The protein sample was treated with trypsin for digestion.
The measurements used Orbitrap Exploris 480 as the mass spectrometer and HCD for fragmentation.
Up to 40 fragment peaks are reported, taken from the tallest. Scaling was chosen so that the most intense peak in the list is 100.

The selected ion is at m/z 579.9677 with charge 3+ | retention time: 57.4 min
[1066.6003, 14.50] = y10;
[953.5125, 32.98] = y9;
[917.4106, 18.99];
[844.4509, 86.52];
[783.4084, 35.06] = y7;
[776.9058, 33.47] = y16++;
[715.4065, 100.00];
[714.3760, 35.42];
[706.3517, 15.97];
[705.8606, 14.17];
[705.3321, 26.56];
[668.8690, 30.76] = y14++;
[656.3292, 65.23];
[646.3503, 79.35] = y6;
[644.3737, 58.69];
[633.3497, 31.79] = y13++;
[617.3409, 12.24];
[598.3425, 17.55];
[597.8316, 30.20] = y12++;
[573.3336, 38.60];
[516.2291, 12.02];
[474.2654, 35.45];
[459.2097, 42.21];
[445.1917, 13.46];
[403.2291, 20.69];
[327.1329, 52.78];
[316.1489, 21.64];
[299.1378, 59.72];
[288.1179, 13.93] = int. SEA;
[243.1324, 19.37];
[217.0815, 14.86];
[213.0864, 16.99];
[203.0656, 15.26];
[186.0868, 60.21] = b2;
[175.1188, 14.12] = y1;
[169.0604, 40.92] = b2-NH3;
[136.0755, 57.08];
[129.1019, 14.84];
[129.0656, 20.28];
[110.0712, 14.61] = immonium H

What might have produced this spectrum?
GQSEAAGALGLHPSSVTR, 99%
Another precursor seems to contribute: SDIEAAVAGGAAK (2+), giving 203.07 = b2; 316.15 = b3; 403.23 = y5; 445.19 = b4; 474.27 = y6; 516.23 = b5; 573.33 = y7; 644.37 = y8; 715.41 = y9; 844.45 = y10